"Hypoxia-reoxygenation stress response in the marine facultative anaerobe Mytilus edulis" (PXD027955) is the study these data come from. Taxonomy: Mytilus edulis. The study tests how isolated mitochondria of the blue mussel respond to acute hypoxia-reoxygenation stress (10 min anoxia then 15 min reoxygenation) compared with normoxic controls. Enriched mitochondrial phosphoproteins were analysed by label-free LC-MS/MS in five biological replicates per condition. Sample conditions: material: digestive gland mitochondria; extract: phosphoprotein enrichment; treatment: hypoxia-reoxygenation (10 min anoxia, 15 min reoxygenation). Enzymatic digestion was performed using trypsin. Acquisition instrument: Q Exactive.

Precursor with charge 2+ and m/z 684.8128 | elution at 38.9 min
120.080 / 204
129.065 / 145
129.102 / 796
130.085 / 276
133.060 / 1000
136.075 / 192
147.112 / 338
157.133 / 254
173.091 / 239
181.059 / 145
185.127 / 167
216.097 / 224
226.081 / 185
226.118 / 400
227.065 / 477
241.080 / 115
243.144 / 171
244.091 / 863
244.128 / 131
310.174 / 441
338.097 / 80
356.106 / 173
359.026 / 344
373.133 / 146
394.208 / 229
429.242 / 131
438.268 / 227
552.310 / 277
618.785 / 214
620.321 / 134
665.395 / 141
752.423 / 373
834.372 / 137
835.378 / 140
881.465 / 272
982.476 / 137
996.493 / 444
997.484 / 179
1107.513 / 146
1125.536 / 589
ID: DQEDESLNKYK, probability 90%
Chemical formula: C57H89N15O24 | Monoisotopic mass: 1367.6205 Da | Precursor error: -6.9 ppm | Share of listed intensity explained: 60% | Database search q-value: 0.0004 | Protein: ARHGDI (MEDL_63988, A0A8S3VBZ6) | Taxon: Mytilus edulis
Fragment assignments: 129.102 = y1-18, 130.085 = y1-17, 136.075 = immonium Y, 147.112 = y1, 216.097 = a2, 226.081 = b2-18, 227.065 = b2-17, 243.144 = int(NK), 244.091 = b2, 310.174 = y2, 356.106 = b3-17, 373.133 = b3, 438.268 = y3, 552.310 = y4, 618.785 = y10-17^2, 665.395 = y5, 752.423 = y6, 881.465 = y7, 996.493 = y8, 1125.536 = y9